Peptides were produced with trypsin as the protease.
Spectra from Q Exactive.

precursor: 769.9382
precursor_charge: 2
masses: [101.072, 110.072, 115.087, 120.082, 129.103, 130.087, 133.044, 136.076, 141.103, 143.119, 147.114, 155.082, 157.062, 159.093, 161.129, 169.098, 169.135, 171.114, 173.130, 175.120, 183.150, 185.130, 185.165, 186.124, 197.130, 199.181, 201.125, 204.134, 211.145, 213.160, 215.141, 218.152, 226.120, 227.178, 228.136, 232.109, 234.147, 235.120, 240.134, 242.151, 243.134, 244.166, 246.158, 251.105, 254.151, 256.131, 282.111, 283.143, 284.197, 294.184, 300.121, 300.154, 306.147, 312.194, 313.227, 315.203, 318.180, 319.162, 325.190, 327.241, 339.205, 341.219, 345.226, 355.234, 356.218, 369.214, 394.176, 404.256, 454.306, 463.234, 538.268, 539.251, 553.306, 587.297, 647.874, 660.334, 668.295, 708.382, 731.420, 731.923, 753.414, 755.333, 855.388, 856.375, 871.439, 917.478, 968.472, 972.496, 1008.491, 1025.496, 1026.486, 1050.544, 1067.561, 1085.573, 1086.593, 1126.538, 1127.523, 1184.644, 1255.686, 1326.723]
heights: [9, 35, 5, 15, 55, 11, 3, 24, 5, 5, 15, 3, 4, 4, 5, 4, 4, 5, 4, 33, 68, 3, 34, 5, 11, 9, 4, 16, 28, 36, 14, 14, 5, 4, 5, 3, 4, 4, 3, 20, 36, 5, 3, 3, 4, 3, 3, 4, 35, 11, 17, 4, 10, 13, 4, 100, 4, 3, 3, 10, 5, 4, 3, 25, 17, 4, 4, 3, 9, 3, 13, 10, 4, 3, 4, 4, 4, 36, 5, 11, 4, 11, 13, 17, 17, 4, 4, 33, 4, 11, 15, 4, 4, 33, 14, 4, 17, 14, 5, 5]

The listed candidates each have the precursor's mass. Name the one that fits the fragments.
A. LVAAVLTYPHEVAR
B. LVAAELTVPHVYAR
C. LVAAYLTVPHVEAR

LVAAVLTYPHEVAR, choice A. b and y ions matched in the spectrum: 14 for A, 8 for B and 9 for C.

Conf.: secure
Assigned peaks: 175.120: y1, 246.158: y2, 345.226: y3, 708.382: y6, 871.439: y7, 972.496: y8, 1085.573: y9, 1184.644: y10, 1255.686: y11, 1326.723: y12, 213.160: b2, 284.197: b3, 355.234: b4, 454.306: b5, 1067.561: y9-H2O, 185.165: a2, 327.241: a4, 242.151: internal-VAA, 300.154: internal-EVA, 341.219: internal-VAAV, 463.234: internal-PHEV, 110.072: imm(H), 136.076: imm(Y)